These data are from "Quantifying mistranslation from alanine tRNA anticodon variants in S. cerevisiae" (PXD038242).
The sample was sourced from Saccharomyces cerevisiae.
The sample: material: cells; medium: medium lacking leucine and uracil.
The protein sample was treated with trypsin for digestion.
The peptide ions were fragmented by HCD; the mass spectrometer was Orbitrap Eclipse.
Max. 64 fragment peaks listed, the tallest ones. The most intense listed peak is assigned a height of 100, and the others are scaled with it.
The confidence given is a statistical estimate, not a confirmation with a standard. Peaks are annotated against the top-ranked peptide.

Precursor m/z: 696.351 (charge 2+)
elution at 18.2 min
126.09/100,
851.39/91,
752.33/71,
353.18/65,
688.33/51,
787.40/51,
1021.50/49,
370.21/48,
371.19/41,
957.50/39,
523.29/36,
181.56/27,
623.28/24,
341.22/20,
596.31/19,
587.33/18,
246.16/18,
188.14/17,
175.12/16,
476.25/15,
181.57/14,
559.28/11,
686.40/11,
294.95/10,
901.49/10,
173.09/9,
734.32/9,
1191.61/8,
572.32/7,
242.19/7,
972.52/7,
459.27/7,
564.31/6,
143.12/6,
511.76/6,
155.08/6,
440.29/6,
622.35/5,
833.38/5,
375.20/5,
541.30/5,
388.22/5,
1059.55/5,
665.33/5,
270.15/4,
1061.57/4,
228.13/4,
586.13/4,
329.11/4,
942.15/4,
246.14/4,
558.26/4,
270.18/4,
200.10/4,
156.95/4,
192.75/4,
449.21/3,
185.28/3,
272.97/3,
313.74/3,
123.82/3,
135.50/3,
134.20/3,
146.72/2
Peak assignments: 126.09 Imm-K(ac)-NH3, 851.39 y7, 752.33 y6, 353.18 b3-H2O, 688.33 y6-CH4SO, 787.40 y7-CH4SO, 1021.50 y8, 371.19 b3, 957.50 y8-CH4SO, 523.29 b4-H2O, 623.28 y5, 341.22 int(K(ac)K(ac)), 596.31 y9 2+, 246.16 y2, 175.12 y1, 476.25 y4, 559.28 y5-CH4SO, 173.09 a2, 734.32 y6-H2O, 1191.61 y9, 242.19 int(K(ac)V-CO), 564.31 y9-CH4SO 2+, 143.12 Imm-K(ac), 440.29 int(K(ac)K(ac)V), 622.35 b5-H2O, 833.38 y7-H2O, 375.20 y3, 541.30 b4, 270.18 int(K(ac)V)
Proposed peptide: EAK(ac)K(ac)VEM(ox)TEAR (probable, 90%)
Modifications: acetylation on K3, acetylation on K4 and oxidation on M7
Theoretical neutral mass: 1390.6762 Da
Explained intensity: 75%
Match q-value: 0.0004
Species: Saccharomyces cerevisiae
Measured neutral mass: 1390.687 Da
Stretches of unproven order: E1-A2